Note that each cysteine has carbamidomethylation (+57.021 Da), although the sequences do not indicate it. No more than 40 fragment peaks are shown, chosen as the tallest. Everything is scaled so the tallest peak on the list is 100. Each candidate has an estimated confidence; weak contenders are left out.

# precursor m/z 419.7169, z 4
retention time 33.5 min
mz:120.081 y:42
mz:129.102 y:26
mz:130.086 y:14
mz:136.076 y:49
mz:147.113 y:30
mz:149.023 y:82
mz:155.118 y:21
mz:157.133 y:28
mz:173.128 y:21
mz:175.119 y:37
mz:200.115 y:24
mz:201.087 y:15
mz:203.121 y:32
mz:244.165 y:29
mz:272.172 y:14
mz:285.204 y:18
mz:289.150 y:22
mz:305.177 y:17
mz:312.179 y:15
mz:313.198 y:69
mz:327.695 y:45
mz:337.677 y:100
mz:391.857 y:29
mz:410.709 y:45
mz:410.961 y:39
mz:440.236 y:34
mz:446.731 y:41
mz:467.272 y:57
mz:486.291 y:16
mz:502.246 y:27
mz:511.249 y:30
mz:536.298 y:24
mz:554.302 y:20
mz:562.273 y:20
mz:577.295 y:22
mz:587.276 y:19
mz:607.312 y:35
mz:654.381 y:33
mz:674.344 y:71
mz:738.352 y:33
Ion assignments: {"y1+": 175.119, "y2+": 312.179, "y3+": 440.236, "y4+": 577.295, "y4++": 289.150, "y5+": 674.344, "y5++": 337.677, "y7++": 446.731, "y8++": 511.249, "b1+": 200.115, "b2+": 313.198, "b4+": 467.272, "b5+": 554.302, "y8-H2O++": 502.246, "b5-H2O+": 536.298, "a2+": 285.204, "int EA": 201.087, "imm. F": 120.081}
Best hit: (carb)-RIPGSTEAFPHQHR (near certain)
PTMs: carbamylation on the N-terminus; Monoisotopic mass: 1674.8339 Da; Explained intensity: 50%; Backbone bonds with an ion: 11 of 13; Source protein: Paired amphipathic helix protein Sin3a (SIN3A, Q96ST3); Organism: Homo sapiens; Measured neutral mass: 1674.838 Da

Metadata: organism=Homo sapiens. The proteins had been digested by trypsin. Fragmentation = HCD.